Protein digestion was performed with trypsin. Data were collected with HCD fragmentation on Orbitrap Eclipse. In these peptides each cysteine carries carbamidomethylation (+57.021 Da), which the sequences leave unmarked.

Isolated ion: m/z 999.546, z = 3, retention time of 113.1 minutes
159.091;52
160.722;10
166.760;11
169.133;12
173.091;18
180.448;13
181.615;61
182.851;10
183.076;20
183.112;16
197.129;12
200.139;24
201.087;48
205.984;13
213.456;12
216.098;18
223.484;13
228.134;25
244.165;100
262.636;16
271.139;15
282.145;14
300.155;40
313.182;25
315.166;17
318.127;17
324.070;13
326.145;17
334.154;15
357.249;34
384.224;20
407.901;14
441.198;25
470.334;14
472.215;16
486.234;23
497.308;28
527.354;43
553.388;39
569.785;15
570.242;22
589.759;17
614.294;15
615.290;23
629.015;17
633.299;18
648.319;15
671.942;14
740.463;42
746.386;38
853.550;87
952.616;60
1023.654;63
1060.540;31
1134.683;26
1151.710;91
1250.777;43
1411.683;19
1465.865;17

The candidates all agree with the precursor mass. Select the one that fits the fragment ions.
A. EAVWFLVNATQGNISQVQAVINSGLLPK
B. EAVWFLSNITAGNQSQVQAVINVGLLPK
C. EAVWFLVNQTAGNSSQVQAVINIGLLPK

B, sequence EAVWFLSNITAGNQSQVQAVINVGLLPK. How many b and y ions match? 9 for A, 17 for B and 10 for C.

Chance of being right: 0.99
Labelled peaks: 159.091 imm. W, 173.091 a2, 183.076 b2-H2O, 200.139 internal NI-CO, 201.087 b2, 216.098 internal QS, 228.134 internal NI, 244.165 y2, 271.139 internal NVG, 282.145 b3-H2O, 300.155 b3, 315.166 internal LSN, 334.154 internal WF, 357.249 y3, 384.224 internal INVG, 470.334 y4, 486.234 b4, 527.354 y5, 615.290 b5-H2O, 633.299 b5, 740.463 y7, 746.386 b6, 853.550 y8, 952.616 y9, 1023.654 y10, 1060.540 b9, 1134.683 y11-NH3, 1151.710 y11, 1250.777 y12, 1465.865 y14